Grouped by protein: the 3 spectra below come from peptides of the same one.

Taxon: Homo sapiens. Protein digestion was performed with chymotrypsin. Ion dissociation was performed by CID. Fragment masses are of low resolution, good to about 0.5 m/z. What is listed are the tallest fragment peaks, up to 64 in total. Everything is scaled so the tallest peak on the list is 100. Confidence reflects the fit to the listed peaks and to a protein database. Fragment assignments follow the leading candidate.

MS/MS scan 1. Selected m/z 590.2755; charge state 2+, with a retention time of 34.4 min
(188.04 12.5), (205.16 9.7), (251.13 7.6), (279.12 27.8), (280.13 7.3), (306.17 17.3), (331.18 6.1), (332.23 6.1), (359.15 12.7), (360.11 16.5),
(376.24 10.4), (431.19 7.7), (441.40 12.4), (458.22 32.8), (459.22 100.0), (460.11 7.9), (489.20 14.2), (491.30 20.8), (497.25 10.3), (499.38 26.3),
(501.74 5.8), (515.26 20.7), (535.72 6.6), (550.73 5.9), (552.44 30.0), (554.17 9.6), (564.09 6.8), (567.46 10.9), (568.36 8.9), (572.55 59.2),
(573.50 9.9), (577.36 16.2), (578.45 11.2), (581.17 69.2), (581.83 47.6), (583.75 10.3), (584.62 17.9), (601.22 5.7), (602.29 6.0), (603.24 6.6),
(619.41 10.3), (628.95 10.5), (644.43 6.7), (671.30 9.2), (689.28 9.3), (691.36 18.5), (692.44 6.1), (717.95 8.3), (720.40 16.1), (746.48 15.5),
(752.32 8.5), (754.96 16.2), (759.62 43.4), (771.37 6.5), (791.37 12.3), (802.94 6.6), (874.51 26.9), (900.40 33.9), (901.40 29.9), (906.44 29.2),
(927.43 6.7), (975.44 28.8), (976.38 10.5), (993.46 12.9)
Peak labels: y1 at 205.16, y2 at 306.17, y4 at 491.30, y9++ at 497.25, prec-H2O++ at 581.17, y5-NH3 at 602.29, y5 at 619.41, b6-H2O at 671.30, b6 at 689.28, y6 at 720.40, b7 at 746.48, y7 at 791.37, b8 at 874.51, y8 at 906.44, b9 at 975.44, b9 M+1 at 976.38, y9 at 993.46
Call: WSDATQGKTW
Confidence: 0.99

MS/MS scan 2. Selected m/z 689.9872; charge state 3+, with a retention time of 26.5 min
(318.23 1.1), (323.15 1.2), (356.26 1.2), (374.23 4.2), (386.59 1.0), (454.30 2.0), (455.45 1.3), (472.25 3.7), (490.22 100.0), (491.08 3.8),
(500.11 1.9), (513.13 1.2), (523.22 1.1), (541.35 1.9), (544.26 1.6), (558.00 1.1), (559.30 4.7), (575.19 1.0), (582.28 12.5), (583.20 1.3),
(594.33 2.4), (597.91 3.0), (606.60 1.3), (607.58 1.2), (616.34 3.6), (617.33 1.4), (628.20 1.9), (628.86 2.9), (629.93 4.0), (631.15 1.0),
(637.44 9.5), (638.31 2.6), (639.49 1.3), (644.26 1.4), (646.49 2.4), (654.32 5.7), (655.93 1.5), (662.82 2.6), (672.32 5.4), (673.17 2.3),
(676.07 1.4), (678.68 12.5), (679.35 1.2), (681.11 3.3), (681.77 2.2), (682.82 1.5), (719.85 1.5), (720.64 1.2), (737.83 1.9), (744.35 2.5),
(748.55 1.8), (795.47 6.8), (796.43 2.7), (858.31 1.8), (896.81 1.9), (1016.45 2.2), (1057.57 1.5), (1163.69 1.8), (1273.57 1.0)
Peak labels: b5 at 594.33, y12++ at 637.44, b18+++ at 646.49, b12++ at 662.82, y7 at 744.35, b7 at 795.47, b7 M+1 at 796.43, y10 at 1016.45
Call: RQPIVSNPC[Carbamidomethyl]GTNNGGC[Carbamidomethyl]SHL
Confidence: 0.99

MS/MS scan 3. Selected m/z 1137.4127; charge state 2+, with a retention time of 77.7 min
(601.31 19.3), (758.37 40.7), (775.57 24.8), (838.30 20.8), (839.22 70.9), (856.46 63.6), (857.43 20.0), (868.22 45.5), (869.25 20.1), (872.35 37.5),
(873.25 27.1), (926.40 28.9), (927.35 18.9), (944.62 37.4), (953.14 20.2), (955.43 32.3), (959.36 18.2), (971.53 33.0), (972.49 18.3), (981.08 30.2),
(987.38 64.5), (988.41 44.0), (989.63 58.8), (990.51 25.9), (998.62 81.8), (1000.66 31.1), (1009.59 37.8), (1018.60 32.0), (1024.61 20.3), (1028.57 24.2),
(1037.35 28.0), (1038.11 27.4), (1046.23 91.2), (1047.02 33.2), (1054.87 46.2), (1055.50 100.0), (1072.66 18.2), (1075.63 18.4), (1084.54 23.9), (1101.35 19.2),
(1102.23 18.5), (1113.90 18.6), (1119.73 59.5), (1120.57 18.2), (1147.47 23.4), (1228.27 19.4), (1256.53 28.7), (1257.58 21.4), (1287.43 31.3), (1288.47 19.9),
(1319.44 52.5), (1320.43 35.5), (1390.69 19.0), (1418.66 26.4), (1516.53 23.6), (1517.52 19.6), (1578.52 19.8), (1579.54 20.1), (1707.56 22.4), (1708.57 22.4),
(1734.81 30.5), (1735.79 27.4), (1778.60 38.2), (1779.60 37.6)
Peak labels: b5 at 758.37, b6 at 872.35, b6 M+1 at 873.25, y9 at 955.43, a7 at 959.36, b7 at 987.38, b7 M+1 at 988.41, b18++ at 1054.87, b8 at 1147.47, y12 at 1287.43, y12 M+1 at 1288.47, b10 at 1319.44, b10 M+1 at 1320.43, y14 at 1516.53, y14 M+1 at 1517.52, b13 at 1578.52, b13 M+1 at 1579.54, b14 at 1707.56, b14 M+1 at 1708.57, b15 at 1778.60, b15 M+1 at 1779.60
Call: RC[Carbamidomethyl]DYYNDC[Carbamidomethyl]GDGSDEAGC[Carbamidomethyl]LF
Confidence: 0.99

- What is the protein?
  Low-density lipoprotein receptor-related protein 2 (LRP2, P98164).